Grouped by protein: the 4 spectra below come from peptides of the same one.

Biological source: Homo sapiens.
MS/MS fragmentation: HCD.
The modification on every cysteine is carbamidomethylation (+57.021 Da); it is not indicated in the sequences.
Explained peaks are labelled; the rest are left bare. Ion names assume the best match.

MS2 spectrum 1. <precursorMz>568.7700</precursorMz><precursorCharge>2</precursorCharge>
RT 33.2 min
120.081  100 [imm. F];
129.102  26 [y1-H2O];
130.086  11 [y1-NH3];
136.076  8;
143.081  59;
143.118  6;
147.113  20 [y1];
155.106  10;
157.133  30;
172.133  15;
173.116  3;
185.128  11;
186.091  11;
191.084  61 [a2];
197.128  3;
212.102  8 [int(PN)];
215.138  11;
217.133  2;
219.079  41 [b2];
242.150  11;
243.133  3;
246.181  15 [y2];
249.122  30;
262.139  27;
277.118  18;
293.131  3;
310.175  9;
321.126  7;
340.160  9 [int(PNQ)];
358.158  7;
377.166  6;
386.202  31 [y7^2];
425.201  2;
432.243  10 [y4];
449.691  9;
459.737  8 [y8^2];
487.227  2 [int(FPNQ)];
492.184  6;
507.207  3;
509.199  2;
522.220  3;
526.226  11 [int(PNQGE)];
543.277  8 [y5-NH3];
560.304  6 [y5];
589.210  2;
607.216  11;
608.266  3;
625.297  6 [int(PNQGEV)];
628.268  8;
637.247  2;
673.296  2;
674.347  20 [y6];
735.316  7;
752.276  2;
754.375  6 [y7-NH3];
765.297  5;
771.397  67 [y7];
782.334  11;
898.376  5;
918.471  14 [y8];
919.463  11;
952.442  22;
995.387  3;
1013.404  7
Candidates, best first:
- SMFPNQGEVK, probability 0.90

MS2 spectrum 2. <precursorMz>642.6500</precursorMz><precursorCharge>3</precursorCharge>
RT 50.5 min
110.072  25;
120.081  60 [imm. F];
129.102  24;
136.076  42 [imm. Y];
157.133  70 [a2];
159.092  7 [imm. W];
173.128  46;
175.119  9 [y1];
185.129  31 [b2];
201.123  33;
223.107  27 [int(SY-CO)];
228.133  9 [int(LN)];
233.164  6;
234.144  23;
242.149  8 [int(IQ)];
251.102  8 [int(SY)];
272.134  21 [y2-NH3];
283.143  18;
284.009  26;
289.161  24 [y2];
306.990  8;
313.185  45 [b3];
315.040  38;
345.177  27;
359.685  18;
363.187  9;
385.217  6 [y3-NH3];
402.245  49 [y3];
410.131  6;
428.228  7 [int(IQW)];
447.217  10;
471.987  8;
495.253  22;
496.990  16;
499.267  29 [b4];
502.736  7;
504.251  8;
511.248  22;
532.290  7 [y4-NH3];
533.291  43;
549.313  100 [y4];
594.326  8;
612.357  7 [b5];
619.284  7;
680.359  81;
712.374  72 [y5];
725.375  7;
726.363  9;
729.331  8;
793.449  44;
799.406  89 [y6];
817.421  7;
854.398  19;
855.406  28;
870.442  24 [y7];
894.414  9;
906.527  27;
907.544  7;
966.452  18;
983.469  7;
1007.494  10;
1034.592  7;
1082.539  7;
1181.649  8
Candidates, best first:
- AIQWLQDNSASYFLNR, probability 0.90

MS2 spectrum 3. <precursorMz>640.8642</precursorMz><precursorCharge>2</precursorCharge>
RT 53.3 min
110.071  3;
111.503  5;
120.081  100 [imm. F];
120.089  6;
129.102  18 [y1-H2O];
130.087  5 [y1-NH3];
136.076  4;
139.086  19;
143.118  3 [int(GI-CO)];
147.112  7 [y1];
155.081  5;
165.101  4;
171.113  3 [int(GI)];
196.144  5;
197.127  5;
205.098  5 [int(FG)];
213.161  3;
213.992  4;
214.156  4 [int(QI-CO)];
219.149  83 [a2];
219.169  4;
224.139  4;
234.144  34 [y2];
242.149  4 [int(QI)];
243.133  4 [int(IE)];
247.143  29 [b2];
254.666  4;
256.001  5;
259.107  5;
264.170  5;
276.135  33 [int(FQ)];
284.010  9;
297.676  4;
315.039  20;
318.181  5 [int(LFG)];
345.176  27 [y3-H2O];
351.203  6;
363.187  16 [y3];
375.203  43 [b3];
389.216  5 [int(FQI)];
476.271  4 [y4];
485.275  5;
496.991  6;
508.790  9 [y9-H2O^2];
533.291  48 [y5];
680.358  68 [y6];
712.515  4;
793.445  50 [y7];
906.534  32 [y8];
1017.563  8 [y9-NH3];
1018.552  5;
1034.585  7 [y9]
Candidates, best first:
- VFQILFGIESK, probability 0.99

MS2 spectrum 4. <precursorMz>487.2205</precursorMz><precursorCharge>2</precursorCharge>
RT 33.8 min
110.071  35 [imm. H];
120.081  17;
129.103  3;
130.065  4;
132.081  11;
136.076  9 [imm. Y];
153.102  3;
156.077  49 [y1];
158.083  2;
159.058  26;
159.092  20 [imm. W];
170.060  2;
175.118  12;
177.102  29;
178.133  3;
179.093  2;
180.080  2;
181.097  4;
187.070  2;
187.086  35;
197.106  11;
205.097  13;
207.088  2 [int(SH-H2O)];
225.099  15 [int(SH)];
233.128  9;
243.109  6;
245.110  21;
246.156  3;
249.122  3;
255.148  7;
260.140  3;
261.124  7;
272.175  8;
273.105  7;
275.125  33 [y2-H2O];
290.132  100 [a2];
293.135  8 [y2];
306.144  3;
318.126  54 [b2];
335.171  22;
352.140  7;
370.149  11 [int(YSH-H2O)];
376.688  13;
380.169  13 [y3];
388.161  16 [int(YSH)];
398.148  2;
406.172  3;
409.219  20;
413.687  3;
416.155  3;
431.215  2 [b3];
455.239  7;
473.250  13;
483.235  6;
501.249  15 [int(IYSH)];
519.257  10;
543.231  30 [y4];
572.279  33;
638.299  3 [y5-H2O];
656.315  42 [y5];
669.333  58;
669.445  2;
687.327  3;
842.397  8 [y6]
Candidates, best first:
- MWIYSHH, probability 0.99

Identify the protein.
RWD domain-containing protein 2A (RWDD2A, Q9UIY3).

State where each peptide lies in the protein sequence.
SMFPNQGEVK (21-30), AIQWLQDNSASYFLNR (123-138), MWIYSHH (158-164), VFQILFGIESK (278-288).

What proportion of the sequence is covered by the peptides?
Together they cover 44 out of 292 residues (15%).